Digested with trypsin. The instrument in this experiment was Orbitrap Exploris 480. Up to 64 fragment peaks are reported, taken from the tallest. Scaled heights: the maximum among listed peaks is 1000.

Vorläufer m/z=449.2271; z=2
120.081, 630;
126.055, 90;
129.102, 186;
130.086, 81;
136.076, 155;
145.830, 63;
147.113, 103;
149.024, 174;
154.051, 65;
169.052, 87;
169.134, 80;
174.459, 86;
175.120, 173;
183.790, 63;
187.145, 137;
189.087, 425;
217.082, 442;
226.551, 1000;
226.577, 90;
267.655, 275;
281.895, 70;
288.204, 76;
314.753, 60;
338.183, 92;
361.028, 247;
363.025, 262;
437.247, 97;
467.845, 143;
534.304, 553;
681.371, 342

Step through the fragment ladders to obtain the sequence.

The precursor has m/z 449.2271 and charge 2+, which gives a neutral mass of 896.440 Da.

y series, read from the C-terminus, starting from water plus a proton (19.018):
y1 175.120: +156.102 = R
y2 338.183: +163.063 = Y
y3 437.247: +99.064 = V
y4 534.304: +97.057 = P
y5 681.371: +147.067 = F
Step from the last y ion to MH+: 216.08 = possibly D + T, or E + S

Together the steps give [gap 216.08]FPVYR, with each open stretch written as its mass.

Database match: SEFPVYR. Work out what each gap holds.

216.08 = SE (calculated 216.075)
Calculated mass 896.439 Da; observed 896.440 Da.

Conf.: almost certain
Fragment assignments:
F immonium	120.081
y4	534.304
b2	217.082
a2	189.087
y5	681.371
y4++	267.655
y1	175.120
Y immonium	136.076
y3	437.247
y2	338.183